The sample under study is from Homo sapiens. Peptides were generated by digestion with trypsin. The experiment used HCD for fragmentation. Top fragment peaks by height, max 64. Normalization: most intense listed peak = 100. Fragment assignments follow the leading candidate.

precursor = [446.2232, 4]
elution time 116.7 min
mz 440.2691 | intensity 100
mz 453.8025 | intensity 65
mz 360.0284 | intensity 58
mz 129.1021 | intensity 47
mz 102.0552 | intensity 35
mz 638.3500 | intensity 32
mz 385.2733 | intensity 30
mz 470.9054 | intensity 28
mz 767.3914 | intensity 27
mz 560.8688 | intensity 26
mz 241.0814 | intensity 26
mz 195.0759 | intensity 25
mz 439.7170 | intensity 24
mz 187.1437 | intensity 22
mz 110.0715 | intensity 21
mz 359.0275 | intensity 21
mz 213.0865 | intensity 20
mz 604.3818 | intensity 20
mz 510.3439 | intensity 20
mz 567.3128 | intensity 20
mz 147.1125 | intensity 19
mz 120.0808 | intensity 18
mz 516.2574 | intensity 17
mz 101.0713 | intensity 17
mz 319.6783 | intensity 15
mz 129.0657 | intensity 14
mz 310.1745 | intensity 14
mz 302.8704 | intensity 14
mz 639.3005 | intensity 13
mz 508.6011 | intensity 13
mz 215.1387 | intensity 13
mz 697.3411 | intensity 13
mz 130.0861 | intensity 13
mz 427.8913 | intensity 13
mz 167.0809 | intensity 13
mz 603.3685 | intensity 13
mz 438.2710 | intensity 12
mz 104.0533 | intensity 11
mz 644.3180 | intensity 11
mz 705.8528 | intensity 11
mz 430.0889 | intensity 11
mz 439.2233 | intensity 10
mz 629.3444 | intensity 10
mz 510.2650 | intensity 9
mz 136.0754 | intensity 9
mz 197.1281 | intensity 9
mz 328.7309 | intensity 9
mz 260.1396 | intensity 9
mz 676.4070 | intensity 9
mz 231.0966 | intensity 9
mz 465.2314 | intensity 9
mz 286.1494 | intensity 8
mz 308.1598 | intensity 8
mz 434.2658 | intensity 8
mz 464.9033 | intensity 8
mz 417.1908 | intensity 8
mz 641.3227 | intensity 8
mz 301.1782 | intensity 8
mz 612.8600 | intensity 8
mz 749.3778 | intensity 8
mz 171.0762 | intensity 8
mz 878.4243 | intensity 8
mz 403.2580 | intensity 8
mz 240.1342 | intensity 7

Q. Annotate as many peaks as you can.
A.
y1 +K: 147.11
y2 +Y: 310.17
y3 +K: 438.27
y4 +E: 567.31
y5 +A: 638.35
y5^2: 319.68
y6 +E: 767.39
y10^3: 427.89
y11^2 +E: 705.85
y11^3: 470.91
y12^3 +I: 508.60
y1-H2O: 129.10
y1-NH3: 130.09
y6-H2O: 749.38
y7-NH3: 878.42
y7-H2O^2: 439.22
y7-NH3^2: 439.72
y11-NH3^2: 697.34
b2-H2O: 241.08
a1: 102.06
a2: 231.10
ERM internal: 417.19
ERMV internal: 516.26
Q immonium: 101.07
M immonium: 104.05
Y immonium: 136.08

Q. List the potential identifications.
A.
* EEIERMVQEAEKYK, probability 0.99

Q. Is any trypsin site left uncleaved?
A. Missed sites: 2, after R5 and K12.

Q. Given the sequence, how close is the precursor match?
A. The m/z should be 446.2239 in theory, so the error is -1.6 ppm.

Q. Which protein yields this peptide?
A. Heat shock 70 kDa protein 1A (HSPA1A, P0DMV8), residues 513 to 526.

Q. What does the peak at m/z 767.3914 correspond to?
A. The signal at m/z 767.3914 is annotated y6: the last 6 residues (EAEKYK), charge 1+.